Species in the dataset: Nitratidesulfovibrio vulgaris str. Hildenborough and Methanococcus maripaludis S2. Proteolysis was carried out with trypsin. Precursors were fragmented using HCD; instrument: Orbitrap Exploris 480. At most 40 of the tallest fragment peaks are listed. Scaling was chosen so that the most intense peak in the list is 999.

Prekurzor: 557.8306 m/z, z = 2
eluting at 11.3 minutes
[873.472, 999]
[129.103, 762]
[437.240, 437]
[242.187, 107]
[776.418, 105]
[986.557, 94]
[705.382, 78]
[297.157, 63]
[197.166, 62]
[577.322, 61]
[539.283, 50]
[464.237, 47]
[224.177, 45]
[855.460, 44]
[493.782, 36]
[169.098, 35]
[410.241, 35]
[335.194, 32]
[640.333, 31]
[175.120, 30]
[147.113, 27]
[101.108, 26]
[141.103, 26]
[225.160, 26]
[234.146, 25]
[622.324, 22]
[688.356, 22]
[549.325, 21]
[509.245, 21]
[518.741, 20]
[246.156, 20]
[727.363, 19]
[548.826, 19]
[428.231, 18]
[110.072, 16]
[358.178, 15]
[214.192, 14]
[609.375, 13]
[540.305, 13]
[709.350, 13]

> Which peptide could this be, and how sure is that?
KLPAQIETSK [confident]

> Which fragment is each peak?
a1 (101.11), y1-18 (129.10), internal PA-28 (141.10), y1 (147.11), internal PA (169.10), a2 (214.19), b2-18 (224.18), b2-17 (225.16), y2 (234.15), b2 (242.19), internal PAQ (297.16), y3 (335.19), internal LPAQ (410.24), y8-18^2+ (428.23), y8^2+ (437.24), y4 (464.24), y9^2+ (493.78), internal PAQIE (539.28), precursor-18^2+ (548.83), precursor-18^2+ 13C (549.33), y5 (577.32), internal PAQIET (640.33), y6-17 (688.36), y6 (705.38), y7 (776.42), y8-18 (855.46), y8 (873.47), y9 (986.56)

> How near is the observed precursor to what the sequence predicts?
By calculation the m/z is 557.8270, which means an error of +6.5 ppm.

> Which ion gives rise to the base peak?
The peak at m/z 873.472 is assigned to y8, which represents the last 8 residues (PAQIETSK), charge 1+.